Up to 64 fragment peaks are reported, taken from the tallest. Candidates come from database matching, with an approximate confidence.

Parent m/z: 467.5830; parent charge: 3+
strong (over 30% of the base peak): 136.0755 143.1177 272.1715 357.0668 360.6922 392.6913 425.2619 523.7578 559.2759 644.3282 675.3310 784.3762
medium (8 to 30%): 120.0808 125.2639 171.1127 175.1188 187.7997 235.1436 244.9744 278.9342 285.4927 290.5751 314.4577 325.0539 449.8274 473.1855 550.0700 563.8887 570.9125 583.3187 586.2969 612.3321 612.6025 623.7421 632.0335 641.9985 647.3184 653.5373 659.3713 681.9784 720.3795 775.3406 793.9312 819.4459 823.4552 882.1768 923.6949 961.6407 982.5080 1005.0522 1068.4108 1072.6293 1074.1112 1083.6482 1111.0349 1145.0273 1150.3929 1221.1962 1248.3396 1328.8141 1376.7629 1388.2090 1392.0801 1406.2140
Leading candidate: LGLAYVHM[+15.9949]VEPR
Confidence: 0.99
Share of listed intensity explained: 41%
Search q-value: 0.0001
Protein: NADH:flavin oxidoreductase/NADH oxidase N-terminal domain-containing protein (CHLRE_03g210513v5, A8JBW0)
Position in protein: 323-334
Observed mass: 1399.727 Da
Residues the ladder does not order: Y5-V6, M8-E10
Fragment assignments:
- 136.0755: imm Y
- 143.1177: a2
- 171.1127: b2
- 175.1188: y1
- 272.1715: y2
- 360.6922: y6-CH4SO(2+)
- 392.6913: y6(2+)
- 523.7578: y8(2+)
- 559.2759: y9(2+)
- 583.3187: y5-CH4SO
- 612.3321: y11-CH4SO(2+)
- 644.3282: y11(2+)
- 647.3184: y5
- 720.3795: y6-CH4SO
- 784.3762: y6
- 819.4459: y7-CH4SO
- 982.5080: b9-H2O

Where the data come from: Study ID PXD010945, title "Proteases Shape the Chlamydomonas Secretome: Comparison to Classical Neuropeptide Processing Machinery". The specimen is from Chlamydomonas reinhardtii. Digest: trypsin. Which instrument? Orbitrap Fusion.